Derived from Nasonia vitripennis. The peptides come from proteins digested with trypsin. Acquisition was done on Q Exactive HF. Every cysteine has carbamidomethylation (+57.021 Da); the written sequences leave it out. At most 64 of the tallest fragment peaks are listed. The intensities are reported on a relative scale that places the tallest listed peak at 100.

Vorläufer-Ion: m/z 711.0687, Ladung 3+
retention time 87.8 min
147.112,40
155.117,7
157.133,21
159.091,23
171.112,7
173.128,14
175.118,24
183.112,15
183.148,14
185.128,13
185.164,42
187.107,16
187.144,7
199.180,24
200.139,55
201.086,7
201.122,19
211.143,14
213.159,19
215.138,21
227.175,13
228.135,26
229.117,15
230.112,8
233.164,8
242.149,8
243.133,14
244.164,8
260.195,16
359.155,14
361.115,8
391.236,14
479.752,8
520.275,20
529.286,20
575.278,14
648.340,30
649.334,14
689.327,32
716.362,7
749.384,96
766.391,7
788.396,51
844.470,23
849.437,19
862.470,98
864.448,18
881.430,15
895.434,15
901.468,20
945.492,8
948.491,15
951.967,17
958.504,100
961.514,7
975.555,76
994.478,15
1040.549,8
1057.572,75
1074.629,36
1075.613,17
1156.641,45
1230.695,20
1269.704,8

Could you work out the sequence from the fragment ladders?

Since the precursor at m/z 711.0687 has charge 3+, its neutral mass is 2130.184 Da.

The y ladder begins at 19.018 (water plus a proton) and is read from the C-terminus:
y1 147.112: +128.094 = K
y2 260.195: +113.083 = L/I
y3 391.236: +131.041 = M
y4 520.275: +129.039 = E
y5 648.340: +128.065 = Q
y6 749.384: +101.044 = T
y7 862.470: +113.086 = L/I
y8 975.555: +113.085 = L/I
y9 1074.629: +99.074 = V
The gap from the last y ion to the whole peptide (MH+) is 1056.56, which corresponds to a gap, not read here

The b ions, taken from the N-terminus, build up from a proton (1.007):
b ion 575.278: +574.271 = a gap, not read here
b ion 689.327: +114.049 = N
b ion 788.396: +99.069 = V
b ion 901.468: +113.072 = L/I
b ion 958.504: +57.036 = G
b ion 1057.572: +99.068 = V
b ion 1156.641: +99.069 = V

Result: [574.271 Da]NVLGVVLLTQEMLK, incomplete where a mass is shown. I and L are not distinguished.

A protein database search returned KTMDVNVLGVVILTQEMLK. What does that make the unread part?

KTMDV accounts for the 574.271 gap (calc. 574.278).
Total: 2130.179 Da calculated, 2130.184 Da from the precursor.

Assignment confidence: 0.99
Fragment assignments: 147.11 (y1); 171.11 (int LG); 185.16 (int VL-CO); 187.14 (int LT-CO); 199.18 (int IL-CO); 213.16 (int VL); 215.14 (int LT); 227.18 (int IL); 230.11 (int TQ); 260.20 (y2); 359.16 (int TQE); 391.24 (y3); 479.75 (b9 2+); 520.28 (y4); 529.29 (b10 2+); 575.28 (b5); 648.34 (y5); 689.33 (b6); 749.38 (y6); 788.40 (b7); 844.47 (y7-H2O); 862.47 (y7); 901.47 (b8); 958.50 (b9); 975.56 (y8); 1040.55 (b10-NH3); 1057.57 (b10); 1074.63 (y9); 1156.64 (b11); 1230.70 (y11); 1269.70 (b12)